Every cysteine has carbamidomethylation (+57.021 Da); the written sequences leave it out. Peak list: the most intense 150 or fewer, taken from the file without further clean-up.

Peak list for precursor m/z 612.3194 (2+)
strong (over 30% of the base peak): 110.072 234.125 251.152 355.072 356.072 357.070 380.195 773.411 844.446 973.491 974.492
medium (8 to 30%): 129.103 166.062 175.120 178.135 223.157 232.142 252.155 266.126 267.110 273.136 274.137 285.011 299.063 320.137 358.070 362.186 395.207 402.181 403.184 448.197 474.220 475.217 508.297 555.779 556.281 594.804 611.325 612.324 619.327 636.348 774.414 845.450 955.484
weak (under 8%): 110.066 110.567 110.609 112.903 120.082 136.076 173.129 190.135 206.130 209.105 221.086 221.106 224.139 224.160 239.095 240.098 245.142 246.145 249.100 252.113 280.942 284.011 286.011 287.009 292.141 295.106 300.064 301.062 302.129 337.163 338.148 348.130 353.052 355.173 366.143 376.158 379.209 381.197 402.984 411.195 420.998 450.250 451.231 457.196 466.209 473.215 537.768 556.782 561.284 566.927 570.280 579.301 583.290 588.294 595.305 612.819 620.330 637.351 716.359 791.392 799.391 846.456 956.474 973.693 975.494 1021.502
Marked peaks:
973.491	y8
251.152	b2
844.446	y7
773.411	y6
110.072	imm(H)
974.492	y8 isotope
380.195	b3
555.779	y9++
845.450	y7 isotope
636.348	y5
612.324	p++
223.157	a2
320.137	HEA-H2O internal
774.414	y6 isotope
267.110	HE internal
556.281	y9++ isotope
395.207	y3
232.142	y2
175.120	y1
955.484	y8-H2O
252.155	b2 isotope
619.327	y5-NH3
266.126	HQ internal
362.186	b3-H2O
716.359	b6
975.494	y8 2nd isotope
338.148	HEA internal
337.163	AHQ internal
249.100	HE-H2O internal
381.197	b3 isotope
637.351	y5 isotope
556.782	y9++ 2nd isotope
451.231	b4
136.076	imm(Y)
466.209	EAHQ internal
209.105	AH internal
846.456	y7 2nd isotope
620.330	y5-NH3 isotope
379.209	HQL internal
588.294	b5
570.280	b5-H2O
450.250	AHQL internal
224.160	a2 isotope
ID: LHEAHQLYGR [near certain]
PTMs: none
Formula: C54H82N18O15
Precursor mass error: +2.9 ppm
Share of listed intensity explained: 61%
Cleavages seen: 9 of 9
Protein's organism: Homo sapiens
Precursor neutral mass: 1222.624 Da

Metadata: The sample was taken from Homo sapiens. Fragment ions were generated by HCD.